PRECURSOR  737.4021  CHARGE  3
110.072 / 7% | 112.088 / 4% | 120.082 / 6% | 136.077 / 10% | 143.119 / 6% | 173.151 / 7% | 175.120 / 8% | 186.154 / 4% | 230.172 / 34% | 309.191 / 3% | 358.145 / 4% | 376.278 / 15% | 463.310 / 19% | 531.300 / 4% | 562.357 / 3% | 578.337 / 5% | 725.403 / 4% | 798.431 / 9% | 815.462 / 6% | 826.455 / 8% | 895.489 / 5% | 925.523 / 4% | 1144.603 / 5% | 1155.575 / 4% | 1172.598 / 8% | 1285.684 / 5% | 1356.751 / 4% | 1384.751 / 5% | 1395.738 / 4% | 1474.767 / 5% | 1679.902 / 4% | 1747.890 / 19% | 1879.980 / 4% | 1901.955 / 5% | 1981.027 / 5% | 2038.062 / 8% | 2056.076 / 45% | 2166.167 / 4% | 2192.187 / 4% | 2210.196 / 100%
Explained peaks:
  2210.196 prec
  230.172 cleaved tag
  463.310 y2
  1747.890 b14
  376.278 y1
  798.431 b6-NH3
  826.455 y5
  1172.598 b9
  120.082 imm. F
  815.462 b6
  578.337 y3
  1384.751 b11
  895.489 b7-NH3
  1144.603 a9
  1285.684 b10
  1679.902 y13
  531.300 b3
  1356.751 a11
  725.403 y4
  358.145 int PME
  1155.575 b9-NH3
  1395.738 y10
  1879.980 y15
  925.523 y6
  112.088 imm. R-NH3
What it could be:
#1 [TMT6plex]-TAEGARPMELVTFDSK[TMT6plex] | very strong
Formula: C91[13C]8H162N22[15N]2O30S
Monoisotopic mass: 2209.1818 Da
Precursor error: +1.2 ppm
Share of listed intensity explained: 70%
Bonds covered: 10 of 15
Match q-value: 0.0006
Protein's organism: Cupriavidus necator
Order not fixed by the main ion series: A2-E3, G4-R6, P7-E9

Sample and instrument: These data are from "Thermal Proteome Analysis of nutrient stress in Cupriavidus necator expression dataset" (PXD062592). Source species: Cupriavidus necator H16. The digest was prepared with trypsin. Measurements were performed with Q Exactive as the instrument. Charge deconvolution was applied to those fragments whose charge was readable.